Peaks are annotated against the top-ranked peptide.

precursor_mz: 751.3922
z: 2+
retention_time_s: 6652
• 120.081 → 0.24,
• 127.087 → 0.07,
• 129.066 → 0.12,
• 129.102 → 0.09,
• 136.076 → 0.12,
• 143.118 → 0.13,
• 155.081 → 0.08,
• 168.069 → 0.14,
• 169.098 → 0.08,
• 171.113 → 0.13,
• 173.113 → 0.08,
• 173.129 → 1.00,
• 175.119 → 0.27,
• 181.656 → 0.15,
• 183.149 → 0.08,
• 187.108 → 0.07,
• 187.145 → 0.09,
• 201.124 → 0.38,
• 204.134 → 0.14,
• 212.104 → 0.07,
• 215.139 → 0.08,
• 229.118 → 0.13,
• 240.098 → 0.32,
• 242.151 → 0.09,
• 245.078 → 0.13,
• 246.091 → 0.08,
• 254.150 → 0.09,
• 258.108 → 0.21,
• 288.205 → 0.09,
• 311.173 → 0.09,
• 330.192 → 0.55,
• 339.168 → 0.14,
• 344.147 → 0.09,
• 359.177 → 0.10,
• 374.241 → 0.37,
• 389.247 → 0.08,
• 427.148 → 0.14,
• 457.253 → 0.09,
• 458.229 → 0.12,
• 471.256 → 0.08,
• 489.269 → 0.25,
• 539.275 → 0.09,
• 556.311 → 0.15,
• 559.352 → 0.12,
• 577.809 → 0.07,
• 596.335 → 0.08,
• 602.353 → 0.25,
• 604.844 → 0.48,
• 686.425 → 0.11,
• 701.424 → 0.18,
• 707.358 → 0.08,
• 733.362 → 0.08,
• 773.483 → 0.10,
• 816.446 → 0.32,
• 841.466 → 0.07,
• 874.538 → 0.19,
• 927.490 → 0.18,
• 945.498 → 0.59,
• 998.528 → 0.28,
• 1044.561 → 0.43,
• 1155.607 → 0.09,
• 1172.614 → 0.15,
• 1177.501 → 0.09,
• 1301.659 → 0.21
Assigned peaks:
204.134  y(2)
374.241  y(4)
489.269  y(5)
602.353  y(6)
701.424  y(7)
816.446  y(8)
945.498  y(9)
1044.561  y(10)
1172.614  y(11)
1301.659  y(12)
201.124  b(2)
458.229  b(4)
129.102  y(1)-H2O
187.108  y(2)-NH3
471.256  y(5)-H2O
927.490  y(9)-H2O
1155.607  y(11)-NH3
577.809  y(11)-H2O 2+
539.275  b(5)-H2O
173.129  a(2)
143.118  internal GL-CO
171.113  internal GL
229.118  internal VE
240.098  internal EQ-H2O
245.078  internal ED
258.108  internal EQ
344.147  internal VED
Best hit: TVEQVEDVLDGLGK
Confidence: 0.99
Theoretical neutral mass: 1500.7672 Da
Precursor mass error: +1.8 ppm
Bonds covered: 10 of 13
Taxon: Mycobacterium tuberculosis
Measured neutral mass: 1500.770 Da

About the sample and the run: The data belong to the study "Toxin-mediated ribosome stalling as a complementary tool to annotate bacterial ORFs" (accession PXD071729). Sample species: Mycobacterium tuberculosis H37Rv. Protein digestion was performed with trypsin. Instrument: Orbitrap Eclipse.